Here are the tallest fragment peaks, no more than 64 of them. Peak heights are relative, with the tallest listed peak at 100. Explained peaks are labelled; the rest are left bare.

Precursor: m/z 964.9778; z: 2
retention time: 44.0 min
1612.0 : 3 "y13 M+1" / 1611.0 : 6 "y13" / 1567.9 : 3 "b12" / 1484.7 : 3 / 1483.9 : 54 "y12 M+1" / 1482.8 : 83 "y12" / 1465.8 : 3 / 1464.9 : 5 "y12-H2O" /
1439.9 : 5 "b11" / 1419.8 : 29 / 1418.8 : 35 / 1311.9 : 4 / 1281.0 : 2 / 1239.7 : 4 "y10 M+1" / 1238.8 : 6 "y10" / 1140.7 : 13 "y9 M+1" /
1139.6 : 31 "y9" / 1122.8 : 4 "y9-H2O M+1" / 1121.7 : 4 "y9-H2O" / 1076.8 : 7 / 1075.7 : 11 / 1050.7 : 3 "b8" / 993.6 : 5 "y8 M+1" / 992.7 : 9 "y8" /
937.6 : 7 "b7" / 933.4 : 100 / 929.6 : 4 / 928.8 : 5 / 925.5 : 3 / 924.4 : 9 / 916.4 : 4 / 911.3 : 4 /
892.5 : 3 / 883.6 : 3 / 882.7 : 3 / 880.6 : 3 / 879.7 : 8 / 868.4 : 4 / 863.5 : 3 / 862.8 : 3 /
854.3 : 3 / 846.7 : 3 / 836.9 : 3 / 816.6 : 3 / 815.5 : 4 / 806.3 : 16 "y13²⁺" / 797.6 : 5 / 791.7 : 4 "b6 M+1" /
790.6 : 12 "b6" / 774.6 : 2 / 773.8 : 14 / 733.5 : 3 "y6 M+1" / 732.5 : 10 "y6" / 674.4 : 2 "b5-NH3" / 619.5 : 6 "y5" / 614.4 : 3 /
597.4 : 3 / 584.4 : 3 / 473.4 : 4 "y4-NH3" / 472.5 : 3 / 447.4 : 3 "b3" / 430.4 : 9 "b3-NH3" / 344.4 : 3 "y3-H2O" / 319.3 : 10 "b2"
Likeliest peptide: (cam)-FNKPFVFLM(ox)IEQNTK 75%

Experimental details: Taxonomy: Homo sapiens. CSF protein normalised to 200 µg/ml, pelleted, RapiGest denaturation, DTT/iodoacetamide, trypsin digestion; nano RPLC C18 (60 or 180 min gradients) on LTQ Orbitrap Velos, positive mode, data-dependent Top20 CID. Sample conditions: material: cerebrospinal fluid; clinical group: pneumococcal meningitis; time: hospital admission, before antibiotics. Enzyme: trypsin. Frag. method: CID. Fragments were measured at unit resolution, so match them within 0.5 m/z.